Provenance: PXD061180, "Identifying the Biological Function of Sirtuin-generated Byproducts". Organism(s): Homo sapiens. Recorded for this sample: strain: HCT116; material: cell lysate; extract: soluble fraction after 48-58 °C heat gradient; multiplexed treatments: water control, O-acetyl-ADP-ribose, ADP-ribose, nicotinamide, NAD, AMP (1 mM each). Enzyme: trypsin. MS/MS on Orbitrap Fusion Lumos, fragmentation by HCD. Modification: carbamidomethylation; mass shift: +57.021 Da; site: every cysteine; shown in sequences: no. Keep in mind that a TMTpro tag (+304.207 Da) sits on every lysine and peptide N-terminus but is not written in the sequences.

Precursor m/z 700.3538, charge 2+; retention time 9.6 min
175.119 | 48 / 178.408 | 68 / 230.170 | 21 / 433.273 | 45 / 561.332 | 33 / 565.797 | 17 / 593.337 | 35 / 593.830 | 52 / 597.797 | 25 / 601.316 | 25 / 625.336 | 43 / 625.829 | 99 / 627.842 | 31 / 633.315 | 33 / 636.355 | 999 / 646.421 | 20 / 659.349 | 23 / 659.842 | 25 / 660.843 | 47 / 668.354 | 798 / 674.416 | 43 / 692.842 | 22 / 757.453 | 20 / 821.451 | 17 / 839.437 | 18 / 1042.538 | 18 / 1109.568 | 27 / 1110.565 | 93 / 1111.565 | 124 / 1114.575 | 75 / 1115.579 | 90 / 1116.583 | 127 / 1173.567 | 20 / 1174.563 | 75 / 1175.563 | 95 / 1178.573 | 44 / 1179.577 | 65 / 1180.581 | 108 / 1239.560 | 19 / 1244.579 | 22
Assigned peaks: 175.12 y1 | 433.27 b1 | 561.33 b2 | 674.42 b3 | 821.45 b4 | 757.45 b4-CH4SO | 646.42 a3 | 668.35 precursor-CH4SO++
Match: QQLM[+15.9949]QM[+15.9949]ER
Reliability: fairly high, 90%
Monoisotopic mass: 1398.6920 Da; Explained intensity: 28%; Backbone bonds with an ion: 5 of 7; Protein match: Protein bicaudal D homolog 2 (BICD2, Q8TD16); Protein positions: 350-357; Taxon: Homo sapiens; Observed mass: 1398.693 Da; Order taken from the database: Q5-E7